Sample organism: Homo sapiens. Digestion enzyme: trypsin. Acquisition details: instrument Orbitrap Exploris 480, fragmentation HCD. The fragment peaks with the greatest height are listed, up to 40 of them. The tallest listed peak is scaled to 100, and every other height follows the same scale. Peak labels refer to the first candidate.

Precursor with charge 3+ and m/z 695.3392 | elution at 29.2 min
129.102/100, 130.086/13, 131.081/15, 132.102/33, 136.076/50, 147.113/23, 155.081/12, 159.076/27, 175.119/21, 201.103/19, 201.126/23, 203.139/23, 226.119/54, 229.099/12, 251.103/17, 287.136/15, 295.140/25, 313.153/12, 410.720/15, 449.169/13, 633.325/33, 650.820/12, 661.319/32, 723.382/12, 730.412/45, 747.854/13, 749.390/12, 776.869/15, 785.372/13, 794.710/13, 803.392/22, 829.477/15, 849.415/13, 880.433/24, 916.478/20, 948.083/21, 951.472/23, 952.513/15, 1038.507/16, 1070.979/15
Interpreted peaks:
| m/z | ion |
|---|---|
| 132.10 | y1 |
| 203.14 | y2 |
| 229.10 | b2 |
| 880.43 | b8 |
| 951.47 | b9 |
| 1038.51 | b10 |
| 785.37 | b16²⁺ |
| 747.85 | b15-H2O²⁺ |
| 201.10 | a2 |
| 287.14 | int. TGQ |
| 295.14 | int. PQS-H2O |
| 313.15 | int. PQS |
Top candidate: MPPRTPAEASSTGQTGPQSAL (confidence 90%)
Mass error: -2.2 ppm; From protein: Small ribosomal subunit protein mS40 (MRPS18B, Q9Y676); Protein positions: 238-258; Organism: Homo sapiens; Neutral mass: 2082.996 Da; Order not shown by the fragments: M1-P2, P3-E8, S11-G16, P17-S19